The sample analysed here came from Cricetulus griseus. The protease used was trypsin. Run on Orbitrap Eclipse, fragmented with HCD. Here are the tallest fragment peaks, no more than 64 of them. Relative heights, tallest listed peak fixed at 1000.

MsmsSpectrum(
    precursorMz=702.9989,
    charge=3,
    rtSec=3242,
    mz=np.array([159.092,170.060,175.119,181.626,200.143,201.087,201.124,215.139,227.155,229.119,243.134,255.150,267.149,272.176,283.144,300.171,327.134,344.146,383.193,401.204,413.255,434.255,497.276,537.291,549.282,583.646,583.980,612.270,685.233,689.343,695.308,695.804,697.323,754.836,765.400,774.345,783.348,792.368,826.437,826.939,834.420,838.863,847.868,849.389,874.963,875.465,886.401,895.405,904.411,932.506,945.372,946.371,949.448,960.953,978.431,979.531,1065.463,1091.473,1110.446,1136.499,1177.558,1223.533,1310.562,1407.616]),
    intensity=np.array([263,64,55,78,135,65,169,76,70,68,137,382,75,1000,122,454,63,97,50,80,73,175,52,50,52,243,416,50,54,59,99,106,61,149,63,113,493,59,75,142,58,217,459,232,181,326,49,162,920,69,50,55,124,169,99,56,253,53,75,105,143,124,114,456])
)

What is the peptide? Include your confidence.
WLLEGTPSSASEGNEDMRK, probability 99%

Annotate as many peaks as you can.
{"y3": 434.255, "y4": 549.282, "y6": 792.368, "y7": 849.389, "y8": 978.431, "y9": 1065.463, "y10": 1136.499, "y11": 1223.533, "y11(2+)": 612.270, "y12": 1310.562, "y13": 1407.616, "y14(2+)": 754.836, "y15(2+)": 783.348, "y16(2+)": 847.868, "y17(2+)": 904.411, "y18(2+)": 960.953, "b2": 300.171, "b3": 413.255, "y13-18(2+)": 695.308, "y13-17(2+)": 695.804, "y16-18(2+)": 838.863, "y17-18(2+)": 895.405, "a2": 272.176, "p-17(3+)": 697.323, "LE-28 internal": 215.139, "LE internal": 243.134, "LEGT internal": 401.204, "imm. W": 159.092}

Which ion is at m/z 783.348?
That peak, m/z 783.348, is y15(2+): the last 15 residues (GTPSSASEGNEDMRK), charge 2+.

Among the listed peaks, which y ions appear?
y3, y4, y6, y7, y8, y9, y10, y11, y12, y13, y14, y15, y16, y17 and y18.

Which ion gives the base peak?
At m/z 272.176: a2, corresponding to the first 2 residues (WL), charge 1+, minus CO.

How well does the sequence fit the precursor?
Using the theoretical m/z of 702.9969, one obtains an error of +2.9 ppm.